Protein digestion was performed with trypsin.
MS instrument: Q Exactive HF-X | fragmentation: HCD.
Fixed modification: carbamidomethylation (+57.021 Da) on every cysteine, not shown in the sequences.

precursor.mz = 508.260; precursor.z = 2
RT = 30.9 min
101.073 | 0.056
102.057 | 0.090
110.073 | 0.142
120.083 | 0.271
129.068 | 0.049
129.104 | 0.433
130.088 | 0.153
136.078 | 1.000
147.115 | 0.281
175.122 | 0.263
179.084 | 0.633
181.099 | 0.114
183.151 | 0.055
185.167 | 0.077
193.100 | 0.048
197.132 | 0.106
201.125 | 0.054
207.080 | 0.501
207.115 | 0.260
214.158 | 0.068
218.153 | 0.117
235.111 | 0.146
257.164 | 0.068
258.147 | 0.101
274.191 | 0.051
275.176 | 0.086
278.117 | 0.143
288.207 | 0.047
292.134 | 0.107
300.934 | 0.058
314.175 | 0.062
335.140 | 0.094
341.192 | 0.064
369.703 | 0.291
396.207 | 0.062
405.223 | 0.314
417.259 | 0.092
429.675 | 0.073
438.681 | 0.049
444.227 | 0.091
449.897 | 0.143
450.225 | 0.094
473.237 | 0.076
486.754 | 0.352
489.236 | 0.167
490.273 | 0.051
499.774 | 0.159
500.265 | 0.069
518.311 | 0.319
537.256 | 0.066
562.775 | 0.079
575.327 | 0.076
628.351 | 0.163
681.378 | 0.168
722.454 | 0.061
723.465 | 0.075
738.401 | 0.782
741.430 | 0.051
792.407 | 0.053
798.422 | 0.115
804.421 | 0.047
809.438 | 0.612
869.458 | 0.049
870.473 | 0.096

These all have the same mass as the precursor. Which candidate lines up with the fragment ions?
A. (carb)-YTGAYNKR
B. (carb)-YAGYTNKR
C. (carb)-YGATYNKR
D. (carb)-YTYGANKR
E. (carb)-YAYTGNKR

Pick B, (carb)-YAGYTNKR.

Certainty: 85%
Peak assignments: int. AG-28 = 101.07 | int. AG = 129.07 | immonium Y = 136.08 | y(1) = 175.12 | a(1) = 179.08 | b(1) = 207.08 | b(2) = 278.12 | int. AGY = 292.13 | b(3) = 335.14 | y(5)^2+ = 341.19 | y(6)^2+ = 369.70 | y(7)^2+ = 405.22 | y(3) = 417.26 | y(4) = 518.31 | y(5) = 681.38 | y(6) = 738.40 | y(7)-17 = 792.41 | y(7) = 809.44